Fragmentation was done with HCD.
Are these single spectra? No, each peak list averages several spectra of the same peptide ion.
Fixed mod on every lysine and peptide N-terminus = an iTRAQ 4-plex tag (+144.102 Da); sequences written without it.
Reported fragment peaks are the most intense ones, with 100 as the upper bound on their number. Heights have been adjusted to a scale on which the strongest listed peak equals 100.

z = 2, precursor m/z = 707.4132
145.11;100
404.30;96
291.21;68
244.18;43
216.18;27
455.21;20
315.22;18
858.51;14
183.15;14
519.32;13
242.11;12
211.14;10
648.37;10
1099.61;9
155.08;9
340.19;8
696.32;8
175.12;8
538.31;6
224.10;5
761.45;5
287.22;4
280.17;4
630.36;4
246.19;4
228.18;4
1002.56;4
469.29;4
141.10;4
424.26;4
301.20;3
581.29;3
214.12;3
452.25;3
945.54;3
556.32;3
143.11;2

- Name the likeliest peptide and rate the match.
  VAPGSPLEDIK, 99%

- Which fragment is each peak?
  145.11,cleaved tag
404.30,y2
291.21,y1
244.18,b1
216.18,a1
455.21,internal-PLED
315.22,b2
858.51,y6
183.15,internal-PL-CO
519.32,y3
242.11,internal-PGS
211.14,internal-PL
648.37,y4
1099.61,y9
155.08,internal-PG
340.19,internal-PLE
538.31,b5-H2O
224.10,internal-PGS-H2O
761.45,y5
287.22,a2
630.36,y4-H2O
1002.56,y8
469.29,b4
581.29,internal-PGSPLE
452.25,internal-PGSPL
945.54,y7
556.32,b5

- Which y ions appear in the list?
  y1, y2, y3, y4, y5, y6, y7, y8 and y9.

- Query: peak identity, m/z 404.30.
  Peak at m/z 404.30, assigned y2: the last 2 residues (IK), charge 1+.

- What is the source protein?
  Geranylgeranyl diphosphate reductase, chloroplastic (CHLP, Q9CA67), residues 433 to 443.

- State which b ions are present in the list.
  b1, b2, b4 and b5.